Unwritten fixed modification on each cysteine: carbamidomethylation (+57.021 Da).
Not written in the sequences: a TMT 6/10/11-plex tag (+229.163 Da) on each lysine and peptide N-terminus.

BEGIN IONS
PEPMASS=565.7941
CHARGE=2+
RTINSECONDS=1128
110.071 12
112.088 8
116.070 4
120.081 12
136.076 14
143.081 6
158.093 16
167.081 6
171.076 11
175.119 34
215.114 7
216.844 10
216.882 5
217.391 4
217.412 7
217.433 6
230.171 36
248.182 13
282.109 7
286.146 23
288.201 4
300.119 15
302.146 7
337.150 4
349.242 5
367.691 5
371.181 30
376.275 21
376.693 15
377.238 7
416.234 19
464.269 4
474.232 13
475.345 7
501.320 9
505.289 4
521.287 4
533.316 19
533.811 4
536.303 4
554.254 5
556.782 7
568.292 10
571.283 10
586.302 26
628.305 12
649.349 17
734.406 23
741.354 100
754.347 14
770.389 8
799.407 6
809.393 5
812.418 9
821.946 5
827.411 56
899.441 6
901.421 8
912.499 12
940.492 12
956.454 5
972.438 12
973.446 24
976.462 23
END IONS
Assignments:
230.171	tag ion
175.119	y1
649.349	b4
158.093	y1-NH3
136.076	imm(Y)
754.347	y7
120.081	imm(F)
812.418	b5
112.088	imm(R-NH3)
377.238	b1
215.114	y2-NH3
556.782	precursor-H2O++
302.146	y3-NH3
899.441	b6
956.454	b7
349.242	a1
521.287	b3
464.269	b2
Rank 1: FSGQYSGR
Chance of being right: 99%
Modified residues: only the fixed ones
Chemical formula: C47[13C]4H76N13[15N]O15
Error: +1.5 ppm
Intensity explained: 25%
Bond coverage: 7 of 7
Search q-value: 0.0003
Observed mass: 1129.574 Da

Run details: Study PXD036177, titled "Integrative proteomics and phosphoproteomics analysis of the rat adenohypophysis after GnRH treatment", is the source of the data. Source species: Rattus norvegicus. Digestion protease: trypsin. Acquisition details: instrument Q Exactive HF, fragmentation HCD.